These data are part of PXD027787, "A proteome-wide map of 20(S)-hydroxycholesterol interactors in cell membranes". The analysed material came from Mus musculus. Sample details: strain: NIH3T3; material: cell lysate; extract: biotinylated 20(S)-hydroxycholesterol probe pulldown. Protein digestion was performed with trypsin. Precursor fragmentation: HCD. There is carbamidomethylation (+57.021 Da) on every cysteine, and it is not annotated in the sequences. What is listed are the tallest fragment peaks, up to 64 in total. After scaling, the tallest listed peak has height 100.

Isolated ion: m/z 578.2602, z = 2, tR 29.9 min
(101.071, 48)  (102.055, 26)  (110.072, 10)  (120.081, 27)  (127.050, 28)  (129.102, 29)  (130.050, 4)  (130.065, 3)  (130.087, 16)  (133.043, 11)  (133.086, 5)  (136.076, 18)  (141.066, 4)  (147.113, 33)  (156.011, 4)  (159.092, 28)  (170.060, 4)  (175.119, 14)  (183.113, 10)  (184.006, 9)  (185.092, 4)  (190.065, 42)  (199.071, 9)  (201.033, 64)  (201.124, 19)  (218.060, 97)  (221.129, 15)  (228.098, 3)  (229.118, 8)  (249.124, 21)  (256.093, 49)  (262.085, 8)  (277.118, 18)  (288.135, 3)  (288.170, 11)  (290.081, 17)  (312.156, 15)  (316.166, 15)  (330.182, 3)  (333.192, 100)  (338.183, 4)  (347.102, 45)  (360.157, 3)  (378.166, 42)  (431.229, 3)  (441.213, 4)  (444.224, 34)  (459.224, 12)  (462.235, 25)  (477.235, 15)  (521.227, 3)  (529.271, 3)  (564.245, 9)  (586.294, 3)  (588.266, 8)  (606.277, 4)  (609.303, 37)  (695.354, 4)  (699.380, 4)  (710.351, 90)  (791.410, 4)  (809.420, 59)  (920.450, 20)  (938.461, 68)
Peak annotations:
147.113	y1
333.192	y2
462.235	y3
609.303	y4
710.351	y5
809.420	y6
938.461	y7
218.060	b2
347.102	b3
129.102	y1-H2O
130.087	y1-NH3
316.166	y2-NH3
444.224	y3-H2O
791.410	y6-H2O
920.450	y7-H2O
190.065	a2
183.113	int VT-H2O
201.124	int VT
221.129	int TF-CO
229.118	int EV
249.124	int TF
262.085	int CE-CO
277.118	int FE
290.081	int CE
360.157	int TFE-H2O
378.166	int TFE
477.235	int EVTF
564.245	int TFEW
102.055	imm. E
120.081	imm. F
133.043	imm. C(cam)
159.092	imm. W
What it could be:
1) GCEVTFEWK (prob. 99%)
Modified residues: only the fixed ones
Chemical formula: C52H74N12O16S
Precursor mass error: -0.7 ppm
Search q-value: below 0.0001
Protein: Cation-independent mannose-6-phosphate receptor (Igf2r, Q07113)
Location: 1967-1975
Residues the ladder does not order: G1-C2